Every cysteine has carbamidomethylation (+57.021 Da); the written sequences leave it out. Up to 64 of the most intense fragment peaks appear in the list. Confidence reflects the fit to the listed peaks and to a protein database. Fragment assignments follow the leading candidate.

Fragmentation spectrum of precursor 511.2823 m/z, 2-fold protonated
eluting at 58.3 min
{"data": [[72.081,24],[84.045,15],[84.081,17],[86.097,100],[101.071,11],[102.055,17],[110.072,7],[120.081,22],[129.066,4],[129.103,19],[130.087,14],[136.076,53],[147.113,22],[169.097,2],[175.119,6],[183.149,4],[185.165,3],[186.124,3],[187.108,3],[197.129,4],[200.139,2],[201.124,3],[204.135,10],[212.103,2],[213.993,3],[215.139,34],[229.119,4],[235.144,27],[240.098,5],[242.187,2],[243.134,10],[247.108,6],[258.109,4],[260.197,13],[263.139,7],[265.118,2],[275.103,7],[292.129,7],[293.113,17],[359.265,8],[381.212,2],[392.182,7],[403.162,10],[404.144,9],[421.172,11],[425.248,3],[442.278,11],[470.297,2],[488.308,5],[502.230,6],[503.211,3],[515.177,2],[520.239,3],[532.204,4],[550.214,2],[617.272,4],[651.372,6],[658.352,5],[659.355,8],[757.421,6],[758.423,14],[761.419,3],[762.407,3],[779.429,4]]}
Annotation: 147.11 -> y1, 260.20 -> y2, 359.27 -> y3, 488.31 -> y4, 651.37 -> y5, 779.43 -> y6, 243.13 -> b2, 129.10 -> y1-H2O, 130.09 -> y1-NH3, 242.19 -> y2-H2O, 470.30 -> y4-H2O, 761.42 -> y6-H2O, 762.41 -> y6-NH3, 381.21 -> y6-H2O++, 215.14 -> a2, 201.12 -> int EV-CO, 229.12 -> int EV, 240.10 -> int EQ-H2O, 258.11 -> int EQ, 265.12 -> int YE-CO, 275.10 -> int YE-H2O, 292.13 -> int QY, 293.11 -> int YE, 392.18 -> int YEV, 403.16 -> int EQY-H2O, 421.17 -> int EQY, 520.24 -> int QYEV, 550.21 -> int EQYE, 72.08 -> imm. V, 84.05 -> imm. E-H2O, 84.08 -> imm. K-NH3, 86.10 -> imm. L/I, 101.07 -> imm. Q, 102.06 -> imm. E, 136.08 -> imm. Y
Candidate: LEQYEVLK, 99%
Modified residues: none | Formula: C47H76N10O15 | Cleavages seen: 6 of 7 | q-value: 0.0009 | Taxon: Staphylococcus aureus | Precursor neutral mass: 1020.550 Da | Order not shown by the fragments: L1-E2

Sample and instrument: The analysed material came from Staphylococcus aureus. The sample: strain: SA191REV (sequence type 239); material: cells; medium: LB. Digest: trypsin. Instrument used: Q Exactive HF.